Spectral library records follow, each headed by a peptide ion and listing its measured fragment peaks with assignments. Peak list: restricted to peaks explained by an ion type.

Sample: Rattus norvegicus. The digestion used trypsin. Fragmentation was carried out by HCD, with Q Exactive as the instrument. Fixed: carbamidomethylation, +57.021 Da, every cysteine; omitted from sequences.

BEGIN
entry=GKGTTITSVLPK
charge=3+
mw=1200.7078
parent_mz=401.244
mz,Relative,Ion
147.113,0.161,y1
169.097,0.026,b2-NH3
186.123,0.092,b2
226.155,0.166,y2-H2O
244.166,1.000,y2
270.144,0.136,internal TSV-H2O
288.155,0.095,internal TSV
326.181,0.034,b4-H2O
344.193,0.038,b4
357.250,0.196,y3
427.230,0.188,b5-H2O
445.240,0.189,b5
456.317,0.082,y4
540.314,0.054,b6-H2O
543.350,0.212,y5
558.325,0.057,b6
644.398,0.271,y6
END
Reliability: high

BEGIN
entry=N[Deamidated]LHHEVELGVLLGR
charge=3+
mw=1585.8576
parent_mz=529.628
mz,Relative,Ion
157.097,0.102,internal GV
158.093,0.107,y1-NH3
175.119,0.544,y1
185.165,0.203,internal VL-CO
201.123,0.459,a2
213.160,0.113,internal VL
215.117,0.081,y2-NH3
229.119,0.108,b2
232.140,0.271,y2
239.114,0.076,internal HE-CO
251.151,0.074,internal LH
267.108,0.098,internal HE
270.182,0.122,internal LGV
275.126,0.106,internal HH
345.224,0.724,y3
366.175,0.144,b3
430.698,0.122,b7++
458.308,1.000,y4
475.238,0.077,a4
503.236,0.158,b4
557.375,0.320,y5
614.398,0.986,y6
632.281,0.409,b5
727.482,0.310,y7
731.346,0.258,b6
856.523,0.183,y8
860.389,0.556,b7
1030.493,0.257,b9
END
Reliability: fairly high

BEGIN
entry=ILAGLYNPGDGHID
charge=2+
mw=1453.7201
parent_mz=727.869
mz,Relative,Ion
199.181,0.710,a2
227.175,0.555,b2
242.149,0.287,internal LAG
327.237,0.190,a4
355.235,0.251,b4
384.191,0.086,y3
441.213,0.111,y4
464.190,0.188,internal PGDGH
577.269,0.220,internal PGDGHI
631.372,0.080,b6
692.308,0.087,y7-H2O
710.306,1.000,y7
824.349,0.255,y8
987.415,0.293,y9
1157.525,0.183,y11
1228.556,0.282,y12
END
Reliability: high

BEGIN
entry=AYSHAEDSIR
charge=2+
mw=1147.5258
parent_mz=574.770
mz,Relative,Ion
158.091,0.100,y1-NH3
175.119,0.646,y1
207.112,0.499,a2
235.108,0.143,b2
271.176,0.126,y2-NH3
288.202,0.057,y2
296.133,0.059,internal SHA
298.141,0.060,internal DSI-H2O
316.150,1.000,internal DSI
375.228,0.510,y3
414.202,0.177,y7++
431.201,0.087,a4
457.718,0.125,y8++
459.200,0.071,b4
490.261,0.092,y4
619.306,0.258,y5
690.340,0.732,y6
827.401,0.215,y7
914.433,0.371,y8
END
Reliability: high